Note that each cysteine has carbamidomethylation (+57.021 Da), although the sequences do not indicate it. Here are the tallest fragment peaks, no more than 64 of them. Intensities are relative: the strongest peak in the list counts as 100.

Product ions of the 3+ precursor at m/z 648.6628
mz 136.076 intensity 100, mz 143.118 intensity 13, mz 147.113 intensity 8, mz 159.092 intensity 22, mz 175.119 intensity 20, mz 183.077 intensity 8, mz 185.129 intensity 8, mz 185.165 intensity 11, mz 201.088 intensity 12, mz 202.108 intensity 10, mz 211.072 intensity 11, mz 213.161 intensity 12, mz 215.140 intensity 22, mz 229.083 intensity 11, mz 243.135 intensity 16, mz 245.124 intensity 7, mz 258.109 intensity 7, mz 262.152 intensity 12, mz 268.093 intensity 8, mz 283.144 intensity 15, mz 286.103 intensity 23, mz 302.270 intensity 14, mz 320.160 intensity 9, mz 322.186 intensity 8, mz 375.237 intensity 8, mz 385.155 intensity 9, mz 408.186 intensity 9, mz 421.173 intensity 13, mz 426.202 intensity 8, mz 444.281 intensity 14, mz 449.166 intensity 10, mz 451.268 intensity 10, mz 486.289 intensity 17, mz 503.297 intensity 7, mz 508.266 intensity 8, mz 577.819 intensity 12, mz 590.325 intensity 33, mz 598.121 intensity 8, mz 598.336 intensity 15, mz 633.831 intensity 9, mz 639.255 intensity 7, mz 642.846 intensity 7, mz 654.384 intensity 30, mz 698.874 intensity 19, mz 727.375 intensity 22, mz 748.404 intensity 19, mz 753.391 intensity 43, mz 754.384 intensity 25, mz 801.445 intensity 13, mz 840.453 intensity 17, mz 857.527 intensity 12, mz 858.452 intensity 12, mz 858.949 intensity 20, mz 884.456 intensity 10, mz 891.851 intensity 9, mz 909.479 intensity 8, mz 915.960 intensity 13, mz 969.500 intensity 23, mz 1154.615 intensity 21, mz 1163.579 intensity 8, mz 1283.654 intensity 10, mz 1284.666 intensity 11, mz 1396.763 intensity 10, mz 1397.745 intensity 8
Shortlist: {"(+42.01)-ADGYVLEGKELEFYLR": "80%", "other": "20%"}
Precursor neutral mass: 1942.967 Da
Peak assignments: 136.08 (imm Y) | 175.12 (y_1) | 185.17 (internal-VL-28) | 201.09 (a_2) | 211.07 (b_2-18) | 213.16 (internal-VL) | 215.14 (internal-LE-28) | 229.08 (b_2) | 243.14 (internal-LE) | 258.11 (a_3) | 268.09 (b_3-18) | 286.10 (b_3) | 320.16 (internal-GYV) | 421.17 (a_4) | 449.17 (b_4) | 451.27 (y_3) | 577.82 (y_9^2) | 598.34 (y_4) | 633.83 (y_10-17^2) | 698.87 (y_11^2) | 727.38 (y_5) | 748.40 (y_12^2) | 840.45 (y_6) | 858.45 (y_14^2) | 858.95 (y_14^2 isotope) | 915.96 (y_15^2) | 969.50 (y_7) | 1154.62 (y_9) | 1283.65 (y_10) | 1284.67 (y_10 isotope) | 1396.76 (y_11)

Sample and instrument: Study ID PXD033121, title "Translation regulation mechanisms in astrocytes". Derived from Mus musculus. For digestion, trypsin was used. Spectra from Q Exactive HF, fragmentation method HCD.